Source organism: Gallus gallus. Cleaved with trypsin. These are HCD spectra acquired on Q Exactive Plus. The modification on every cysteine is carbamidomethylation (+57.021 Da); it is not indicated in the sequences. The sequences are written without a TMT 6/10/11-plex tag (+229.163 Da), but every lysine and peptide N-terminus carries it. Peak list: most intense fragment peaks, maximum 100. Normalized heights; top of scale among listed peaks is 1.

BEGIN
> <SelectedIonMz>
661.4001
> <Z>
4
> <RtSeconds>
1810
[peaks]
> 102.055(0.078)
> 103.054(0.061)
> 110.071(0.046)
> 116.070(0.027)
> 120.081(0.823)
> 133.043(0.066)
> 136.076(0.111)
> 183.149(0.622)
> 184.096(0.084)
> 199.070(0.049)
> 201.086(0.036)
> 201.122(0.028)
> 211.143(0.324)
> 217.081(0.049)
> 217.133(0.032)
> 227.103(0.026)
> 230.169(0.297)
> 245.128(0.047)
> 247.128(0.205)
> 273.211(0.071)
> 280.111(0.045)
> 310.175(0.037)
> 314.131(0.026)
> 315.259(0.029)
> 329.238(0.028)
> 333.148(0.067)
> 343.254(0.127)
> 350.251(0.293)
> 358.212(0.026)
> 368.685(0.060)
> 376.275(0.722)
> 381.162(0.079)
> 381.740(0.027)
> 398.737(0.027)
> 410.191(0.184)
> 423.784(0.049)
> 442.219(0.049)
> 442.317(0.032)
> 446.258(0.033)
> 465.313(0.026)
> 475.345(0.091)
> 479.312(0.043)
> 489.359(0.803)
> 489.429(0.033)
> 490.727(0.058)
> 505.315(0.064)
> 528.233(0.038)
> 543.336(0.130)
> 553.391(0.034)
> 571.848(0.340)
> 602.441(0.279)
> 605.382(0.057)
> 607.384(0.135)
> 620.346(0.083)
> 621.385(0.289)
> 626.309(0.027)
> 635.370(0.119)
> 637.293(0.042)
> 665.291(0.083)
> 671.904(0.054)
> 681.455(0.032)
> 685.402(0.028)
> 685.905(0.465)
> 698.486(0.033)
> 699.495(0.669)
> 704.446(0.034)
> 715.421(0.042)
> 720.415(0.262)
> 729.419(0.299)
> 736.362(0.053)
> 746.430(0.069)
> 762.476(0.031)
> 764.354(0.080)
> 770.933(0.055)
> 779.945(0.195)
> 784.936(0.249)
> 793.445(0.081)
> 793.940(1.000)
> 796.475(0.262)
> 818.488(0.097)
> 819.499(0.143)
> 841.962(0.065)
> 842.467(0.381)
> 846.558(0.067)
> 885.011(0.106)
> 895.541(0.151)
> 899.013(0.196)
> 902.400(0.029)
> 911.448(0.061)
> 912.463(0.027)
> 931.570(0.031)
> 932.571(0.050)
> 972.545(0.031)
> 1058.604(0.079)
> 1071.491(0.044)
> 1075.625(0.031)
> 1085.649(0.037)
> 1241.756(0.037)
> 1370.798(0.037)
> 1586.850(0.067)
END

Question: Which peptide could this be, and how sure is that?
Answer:
1) LKQEQGVESEPLFPIIK	99%

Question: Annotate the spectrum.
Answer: 102.055 is imm E, 120.081 is imm F, 183.149 is PL-CO internal, 199.070 is ES-H2O internal, 211.143 is PL internal, 217.081 is ES internal, 217.133 is FP-CO internal, 227.103 is EP internal, 230.169 is tag ion, 245.128 is FP internal, 314.131 is SEP internal, 315.259 is a(1), 343.254 is b(1), 350.251 is y(4) 2+, 358.212 is PLF internal, 376.275 is y(1), 423.784 is y(5) 2+, 479.312 is b(4) 2+, 489.359 is y(2), 543.336 is b(5) 2+, 571.848 is b(6) 2+, 602.441 is y(3), 621.385 is b(7) 2+, 685.905 is b(8) 2+, 699.495 is y(4), 720.415 is b(9)-H2O 2+, 729.419 is b(9) 2+, 770.933 is y(12)-NH3 2+, 784.936 is b(10)-H2O 2+, 793.940 is b(10) 2+, 842.467 is b(11) 2+, 846.558 is y(5), 899.013 is b(12) 2+, 972.545 is b(13) 2+, 1241.756 is b(7), 1370.798 is b(8)

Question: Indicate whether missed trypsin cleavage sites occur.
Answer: After K2; 1 in total.